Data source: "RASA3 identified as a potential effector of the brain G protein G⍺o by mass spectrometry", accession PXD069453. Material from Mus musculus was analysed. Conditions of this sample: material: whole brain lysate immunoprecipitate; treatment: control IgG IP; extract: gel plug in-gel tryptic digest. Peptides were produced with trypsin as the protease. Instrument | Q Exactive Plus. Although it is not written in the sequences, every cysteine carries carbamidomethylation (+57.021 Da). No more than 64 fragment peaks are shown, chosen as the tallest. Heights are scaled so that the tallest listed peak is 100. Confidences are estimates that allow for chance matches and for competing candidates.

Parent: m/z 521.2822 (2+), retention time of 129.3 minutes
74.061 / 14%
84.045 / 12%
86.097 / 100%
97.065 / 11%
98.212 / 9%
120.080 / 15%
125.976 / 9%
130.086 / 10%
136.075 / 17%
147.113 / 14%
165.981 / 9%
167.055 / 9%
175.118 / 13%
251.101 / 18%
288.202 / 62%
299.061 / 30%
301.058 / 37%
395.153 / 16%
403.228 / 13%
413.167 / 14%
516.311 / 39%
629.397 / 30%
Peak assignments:
- 175.12: y1
- 288.20: y2
- 403.23: y3
- 516.31: y4
- 629.40: y5
- 413.17: b4
- 395.15: b4-18
- 84.05: a1
- 74.06: imm. T
- 86.10: imm. L/I
Peptide candidates:
- [Gln->pyro-Glu]-QEATLLDLR: 99%
Modifications: cyclisation to pyroglutamate on the N-terminus
Precursor mass error: -0.4 ppm
Share of listed intensity explained: 63%
Bond coverage: 5 of 8
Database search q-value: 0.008
Protein match: Trafficking protein particle complex subunit 10 (Trappc10, Q3TLI0)
Position in protein: 299-307
Precursor neutral mass: 1040.550 Da
Stretches of unproven order: Q1-T4